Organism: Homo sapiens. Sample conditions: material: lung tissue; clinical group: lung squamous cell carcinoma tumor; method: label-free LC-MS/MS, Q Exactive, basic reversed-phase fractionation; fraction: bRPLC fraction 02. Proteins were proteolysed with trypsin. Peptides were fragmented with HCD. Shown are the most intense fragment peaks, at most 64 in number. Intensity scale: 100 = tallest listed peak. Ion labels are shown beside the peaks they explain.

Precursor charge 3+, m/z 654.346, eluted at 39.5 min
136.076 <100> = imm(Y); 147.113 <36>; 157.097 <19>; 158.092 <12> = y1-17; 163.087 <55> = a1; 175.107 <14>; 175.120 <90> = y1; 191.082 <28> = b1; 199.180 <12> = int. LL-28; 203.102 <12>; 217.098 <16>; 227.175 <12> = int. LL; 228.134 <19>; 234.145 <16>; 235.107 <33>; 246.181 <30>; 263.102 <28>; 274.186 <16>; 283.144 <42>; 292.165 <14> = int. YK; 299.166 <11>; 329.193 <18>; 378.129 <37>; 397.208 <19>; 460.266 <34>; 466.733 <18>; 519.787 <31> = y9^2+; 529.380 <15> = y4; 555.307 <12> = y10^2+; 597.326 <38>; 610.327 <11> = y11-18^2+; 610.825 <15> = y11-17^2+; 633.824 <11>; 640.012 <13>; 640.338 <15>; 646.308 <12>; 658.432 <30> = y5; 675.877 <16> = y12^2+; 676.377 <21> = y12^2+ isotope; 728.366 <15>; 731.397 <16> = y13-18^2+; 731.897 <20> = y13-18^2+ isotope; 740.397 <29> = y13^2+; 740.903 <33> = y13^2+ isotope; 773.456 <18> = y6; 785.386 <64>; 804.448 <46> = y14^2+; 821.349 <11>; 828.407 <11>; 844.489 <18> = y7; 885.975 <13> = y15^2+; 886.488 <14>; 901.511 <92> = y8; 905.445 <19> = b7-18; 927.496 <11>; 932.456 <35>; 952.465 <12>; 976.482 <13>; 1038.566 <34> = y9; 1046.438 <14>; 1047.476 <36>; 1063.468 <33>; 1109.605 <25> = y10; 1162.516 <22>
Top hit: [Carbamyl]-FYKELQAHGADELLKR 99%
Calculated monoisotopic mass: 1960.0167 Da; Intensity explained: 51%; Bonds covered: 12 of 15; Taxon: Homo sapiens; Order taken from the database: L5-Q6, L13-K15